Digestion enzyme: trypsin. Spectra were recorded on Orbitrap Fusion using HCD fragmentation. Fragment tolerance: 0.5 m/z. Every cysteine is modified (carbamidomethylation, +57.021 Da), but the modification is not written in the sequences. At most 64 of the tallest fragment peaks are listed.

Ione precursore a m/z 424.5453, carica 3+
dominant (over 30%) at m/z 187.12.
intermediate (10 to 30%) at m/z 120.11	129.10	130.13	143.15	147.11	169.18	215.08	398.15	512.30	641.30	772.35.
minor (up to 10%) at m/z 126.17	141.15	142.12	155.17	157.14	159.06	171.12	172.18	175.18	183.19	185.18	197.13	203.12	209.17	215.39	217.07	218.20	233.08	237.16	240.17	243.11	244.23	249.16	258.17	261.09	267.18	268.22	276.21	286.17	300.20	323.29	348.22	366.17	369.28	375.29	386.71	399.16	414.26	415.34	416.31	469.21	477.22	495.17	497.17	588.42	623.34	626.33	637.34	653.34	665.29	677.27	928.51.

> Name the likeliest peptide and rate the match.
{"TLEGVMEHVEK": 0.99}

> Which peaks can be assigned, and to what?
129.10 y1-H2O; 147.11 y1; 187.12 a2; 197.13 b2-H2O; 215.08 b2; 258.17 y2-H2O or y6+++; 276.21 y2; 375.29 y3; 386.71 y6++; 512.30 y4; 623.34 y5-H2O; 641.30 y5; 772.35 y6; 928.51 y8

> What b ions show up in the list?
b2.

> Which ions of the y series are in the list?
y1, y2, y3, y4, y5, y6 and y8.

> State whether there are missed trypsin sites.
Count: 0.